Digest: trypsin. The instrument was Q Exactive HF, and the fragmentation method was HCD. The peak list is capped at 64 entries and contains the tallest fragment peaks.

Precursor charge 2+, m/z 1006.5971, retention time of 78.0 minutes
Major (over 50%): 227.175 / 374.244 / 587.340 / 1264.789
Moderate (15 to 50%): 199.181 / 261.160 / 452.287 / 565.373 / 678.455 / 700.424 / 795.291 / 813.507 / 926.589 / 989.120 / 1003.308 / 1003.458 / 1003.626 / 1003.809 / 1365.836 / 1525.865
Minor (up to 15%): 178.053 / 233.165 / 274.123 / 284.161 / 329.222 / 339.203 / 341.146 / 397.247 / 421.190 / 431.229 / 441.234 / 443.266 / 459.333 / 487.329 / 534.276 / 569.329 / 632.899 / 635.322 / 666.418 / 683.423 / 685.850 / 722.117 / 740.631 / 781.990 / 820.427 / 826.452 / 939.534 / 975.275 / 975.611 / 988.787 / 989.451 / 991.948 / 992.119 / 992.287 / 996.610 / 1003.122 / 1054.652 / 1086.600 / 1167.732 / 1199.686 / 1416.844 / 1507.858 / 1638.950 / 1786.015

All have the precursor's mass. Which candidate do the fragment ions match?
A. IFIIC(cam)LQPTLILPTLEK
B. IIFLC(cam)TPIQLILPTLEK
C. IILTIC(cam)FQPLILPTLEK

B, that is, IIFLC(cam)TPIQLILPTLEK. Totals of matched b and y ions: 13 for A, 18 for B and 8 for C.

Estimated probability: 99%
Peak identities: y11 1264.789, y5 587.340, b3 374.244, b2 227.175, y6 700.424, y13 1525.865, y12 1365.836, a2 199.181, internal IF 261.160, internal PIQL 452.287, y7 813.507, internal PIQLIL 678.455, internal PIQLI 565.373, y8 926.589, internal IF-CO 233.165, y9 1054.652, internal FLC(cam) 421.190, b4 487.329, y14 1638.950, y12^2 683.423, internal PIQ 339.203, y13-H2O 1507.858, internal LC(cam) 274.123, y15 1786.015, internal IFLC(cam) 534.276, a4 459.333, y11^2 632.899, b10 1199.686, internal PTLE 441.234, y10 1167.732, y5-H2O 569.329, b9 1086.600